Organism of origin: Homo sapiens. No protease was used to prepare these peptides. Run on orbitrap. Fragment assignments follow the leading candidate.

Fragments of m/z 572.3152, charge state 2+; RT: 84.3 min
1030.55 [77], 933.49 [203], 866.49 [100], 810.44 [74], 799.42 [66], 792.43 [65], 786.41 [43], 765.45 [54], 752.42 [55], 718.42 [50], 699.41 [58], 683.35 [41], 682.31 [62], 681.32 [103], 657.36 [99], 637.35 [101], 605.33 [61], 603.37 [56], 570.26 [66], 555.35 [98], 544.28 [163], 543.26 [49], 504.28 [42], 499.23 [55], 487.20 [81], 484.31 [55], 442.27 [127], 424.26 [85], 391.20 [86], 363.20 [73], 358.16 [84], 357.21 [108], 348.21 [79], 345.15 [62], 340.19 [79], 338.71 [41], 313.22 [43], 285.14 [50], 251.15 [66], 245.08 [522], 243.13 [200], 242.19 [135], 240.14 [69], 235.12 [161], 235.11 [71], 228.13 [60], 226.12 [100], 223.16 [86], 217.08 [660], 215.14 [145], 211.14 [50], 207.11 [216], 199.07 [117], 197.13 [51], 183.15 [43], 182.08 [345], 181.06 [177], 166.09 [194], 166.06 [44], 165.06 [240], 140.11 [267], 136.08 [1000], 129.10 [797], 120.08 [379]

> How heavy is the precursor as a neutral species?
The expression (m/z − 1.00728) × 2 evaluates to 1142.616 Da.

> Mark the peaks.
182.08 y1 +Y, 570.26 y4 +KEM, 683.35 y5 +L, 933.49 y7 +HI, 1030.55 y8 +P, 211.14 b2 +IP, 348.21 b3 +H, 183.15 a2, 484.31 int(ILKE), 718.42 int(PHILKE), 136.08 immonium Y

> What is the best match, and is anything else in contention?
* IPHILKEMY | 99%
Probable second peptide in the scan: DELEIKAYY, 2+, precursor 572.28. Ions: 245.08 b2, 345.15 y2, 358.16 b3, 487.20 b4, 544.28 y4, 657.36 y5, 786.41 y6, 799.42 b7